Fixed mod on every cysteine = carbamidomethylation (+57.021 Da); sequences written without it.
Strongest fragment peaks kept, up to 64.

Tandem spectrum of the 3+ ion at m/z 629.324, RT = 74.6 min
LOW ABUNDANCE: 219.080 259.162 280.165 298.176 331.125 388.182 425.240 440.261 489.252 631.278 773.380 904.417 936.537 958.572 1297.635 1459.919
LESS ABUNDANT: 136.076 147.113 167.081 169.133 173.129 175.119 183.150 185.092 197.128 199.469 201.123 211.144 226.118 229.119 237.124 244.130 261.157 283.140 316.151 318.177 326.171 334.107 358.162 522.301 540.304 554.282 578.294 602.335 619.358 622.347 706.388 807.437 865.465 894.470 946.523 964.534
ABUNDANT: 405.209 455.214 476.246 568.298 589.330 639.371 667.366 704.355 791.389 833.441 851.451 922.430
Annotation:
| m/z | ion |
|---|---|
| 147.11 | y1 +K |
| 261.16 | y2 +N |
| 318.18 | y3 +G |
| 405.21 | y4 +S |
| 476.25 | y5 +A |
| 589.33 | y6 +I |
| 704.36 | y7 +D |
| 791.39 | y8 +S |
| 922.43 | y9 +M |
| 197.13 | b2 +VP |
| 425.24 | b4 +LD |
| 554.28 | b5 +E |
| 667.37 | b6 +L |
| 851.45 | b8 +PS |
| 964.53 | b9 +L |
| 1297.64 | b12 +MSD |
| 244.13 | y2-NH3 |
| 388.18 | y4-NH3 |
| 773.38 | y8-H2O |
| 904.42 | y9-H2O |
| 833.44 | b8-H2O |
| 946.52 | b9-H2O |
| 169.13 | a2 |
| 639.37 | a6 |
| 936.54 | a9 |
| 167.08 | int(PS-H2O) |
| 173.13 | int(SL-CO) |
| 183.15 | int(PL-CO) |
| 185.09 | int(PS) |
| 201.12 | int(SL) |
| 211.14 | int(PL) |
| 219.08 | int(MS) |
| 229.12 | int(LD) |
| 280.17 | int(LPS-H2O) |
| 298.18 | int(LPS) |
| 316.15 | int(SDI) |
| 326.17 | int(PLD) |
| 334.11 | int(MSD) |
| 358.16 | int(LDE) |
| 455.21 | int(PLDE) |
| 568.30 | int(PLDEL) |
| 631.28 | int(PSLMSD) |
Putative peptide: VPLDELPSLMSDIASGNK - 99%
Chemical formula: C81H136N20O29S
Measured neutral mass: 1884.950 Da

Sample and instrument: The origin of the sample is Schistosoma mansoni. Experimental condition: material: esophageal fragment; time: adult, 45 days after mouse infection. Proteins were subjected to digestion with trypsin.